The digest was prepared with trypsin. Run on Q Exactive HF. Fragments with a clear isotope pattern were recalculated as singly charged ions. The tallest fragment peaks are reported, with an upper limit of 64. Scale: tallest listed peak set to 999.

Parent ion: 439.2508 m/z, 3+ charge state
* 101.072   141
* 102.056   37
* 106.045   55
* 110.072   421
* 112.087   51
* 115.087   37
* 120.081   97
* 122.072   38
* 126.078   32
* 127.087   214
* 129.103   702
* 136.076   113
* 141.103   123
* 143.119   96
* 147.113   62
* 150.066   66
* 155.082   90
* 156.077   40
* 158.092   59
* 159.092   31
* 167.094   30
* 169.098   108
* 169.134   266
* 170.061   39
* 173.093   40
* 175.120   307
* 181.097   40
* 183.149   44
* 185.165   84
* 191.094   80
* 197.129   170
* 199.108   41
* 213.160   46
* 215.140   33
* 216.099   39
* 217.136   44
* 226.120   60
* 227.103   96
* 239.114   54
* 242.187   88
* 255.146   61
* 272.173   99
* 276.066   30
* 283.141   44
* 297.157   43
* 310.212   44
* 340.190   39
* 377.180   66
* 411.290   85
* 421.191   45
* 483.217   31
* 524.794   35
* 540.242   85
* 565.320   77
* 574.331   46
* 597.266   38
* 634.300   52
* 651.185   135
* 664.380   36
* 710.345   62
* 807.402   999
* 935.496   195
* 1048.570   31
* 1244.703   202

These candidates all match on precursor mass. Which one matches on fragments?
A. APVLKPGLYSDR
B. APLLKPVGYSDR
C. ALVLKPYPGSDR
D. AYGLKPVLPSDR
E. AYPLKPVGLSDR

Select A (APVLKPGLYSDR). Number of matched b and y ions: 11 for A, 7 for B, 3 for C, 3 for D and 3 for E.

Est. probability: 99%
Interpreted peaks: 175.120: y(1)+, 377.180: y(3)+, 540.242: y(4)+, 710.345: y(6)+, 807.402: y(7)+, 935.496: y(8)+, 1048.570: y(9)+, 524.794: y(9)++, 574.331: y(10)++, 1244.703: y(11)+, 169.098: b(2)+, 158.092: y(1)-NH3+, 565.320: y(10)-H2O++, 141.103: a(2)+, 310.212: PVL internal, 112.087: immonium R-NH3, 136.076: immonium Y